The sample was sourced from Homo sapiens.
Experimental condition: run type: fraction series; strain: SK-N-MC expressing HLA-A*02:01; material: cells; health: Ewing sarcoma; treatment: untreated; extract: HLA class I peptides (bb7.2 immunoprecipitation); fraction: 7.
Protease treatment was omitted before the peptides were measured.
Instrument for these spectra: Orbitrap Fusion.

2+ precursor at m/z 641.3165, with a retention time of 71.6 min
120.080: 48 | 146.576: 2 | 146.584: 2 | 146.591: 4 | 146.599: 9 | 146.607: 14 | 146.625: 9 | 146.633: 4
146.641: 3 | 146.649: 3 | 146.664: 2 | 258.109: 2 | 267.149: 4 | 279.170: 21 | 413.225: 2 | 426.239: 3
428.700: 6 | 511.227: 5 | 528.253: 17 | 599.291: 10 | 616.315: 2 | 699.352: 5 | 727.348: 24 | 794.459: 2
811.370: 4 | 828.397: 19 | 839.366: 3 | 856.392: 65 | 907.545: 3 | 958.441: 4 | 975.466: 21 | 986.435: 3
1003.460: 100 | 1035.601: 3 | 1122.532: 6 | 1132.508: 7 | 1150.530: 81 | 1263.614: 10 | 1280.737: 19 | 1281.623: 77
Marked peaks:
mz,ion
120.080,F immonium
258.109,int. QE
279.170,y2
413.225,b3
426.239,y3
428.700,b7(2+)
511.227,b4-NH3
528.253,b4
599.291,b5
699.352,a6
727.348,b6
828.397,a7
839.366,b7-NH3
856.392,b7
975.466,a8
986.435,b8-NH3
1003.460,b8
1122.532,a9
1132.508,b9-H2O
1150.530,b9
1281.623,p
Possible sequences:
* RQQDAQEFFL (confidence 0.99)
Elemental formula: C57H84N16O18 | Error: +2.7 ppm | Explained intensity: 84% | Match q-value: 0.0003 | Precursor neutral mass: 1280.618 Da | Order not shown by the fragments: R1-Q3